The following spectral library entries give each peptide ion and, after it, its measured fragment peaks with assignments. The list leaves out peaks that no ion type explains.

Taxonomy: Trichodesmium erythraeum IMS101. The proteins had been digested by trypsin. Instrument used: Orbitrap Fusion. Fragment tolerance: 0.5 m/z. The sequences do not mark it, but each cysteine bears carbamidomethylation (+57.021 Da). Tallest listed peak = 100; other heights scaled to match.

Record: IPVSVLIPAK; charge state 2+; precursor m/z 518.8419
130.17/9 <y1-NH3>;
147.09/15 <y1>;
183.15/13 <a2>;
201.14/6 <y2-NH3>;
211.13/18 <b2>;
218.12/9 <y2>;
315.21/100 <y3>;
397.27/9 <b4>;
428.23/16 <y4>;
462.22/23 <y9++>;
496.28/30 <b5>;
497.30/7 <b5 M+1>;
541.38/18 <y5>;
581.30/6 <a6>;
591.36/6 <b6-H2O>;
609.39/17 <b6>;
640.42/10 <y6>;
727.47/80 <y7>;
728.43/34 <y7 M+1>;
826.51/28 <y8>;
827.51/9 <y8 M+1>;
923.52/9 <y9>;
924.58/6 <y9 M+1>
Estimated confidence: almost certain

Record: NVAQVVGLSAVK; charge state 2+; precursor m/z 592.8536
147.12/8 <y1>;
186.11/100 <a2>;
197.16/5 <b2-NH3>;
214.15/46 <b2>;
246.13/6 <y2>;
268.12/10 <b3-NH3>;
285.14/29 <b3>;
299.15/15 <y3-H2O>;
317.24/9 <y3>;
396.20/7 <b4-NH3>;
404.23/24 <y4>;
413.17/8 <b4>;
495.26/5 <b5-NH3>;
499.26/6 <y5-H2O>;
517.32/9 <y5>;
574.30/49 <y6>;
575.36/11 <y6 M+1>;
655.35/7 <y7-H2O>;
673.41/56 <y7>;
674.39/15 <y7 M+1>;
772.46/45 <y8>;
773.41/15 <y8 M+1>;
882.46/5 <y9-H2O>;
883.52/15 <y9-NH3>;
884.49/9 <y9-NH3 M+1>;
900.48/23 <y9>;
901.50/12 <y9 M+1>;
971.53/56 <y10>;
972.52/27 <y10 M+1>
Estimated confidence: almost certain

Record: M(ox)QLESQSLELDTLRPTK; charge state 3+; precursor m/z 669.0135
259.01/17 <b2-NH3>;
276.07/31 <b2>;
327.13/20 <y3-H2O>;
345.11/27 <y3>;
389.20/30 <b3>;
501.28/17 <y4>;
518.21/28 <b4>;
588.30/16 <b10++>;
614.41/23 <y5>;
715.38/64 <y6>;
716.41/28 <y6 M+1>;
744.88/21 <y13++>;
802.36/15 <b7-H2O>;
803.30/16 <b7-NH3>;
809.39/16 <y14++>;
830.44/100 <y7>;
831.41/42 <y7 M+1>;
870.40/16 <b15-H2O++>;
943.49/61 <y8>;
1055.51/13 <y9-NH3>;
1072.53/64 <y9>;
1073.60/49 <y9 M+1>;
1185.61/16 <y10>;
1272.57/15 <b11-H2O or y11>
Estimated confidence: almost certain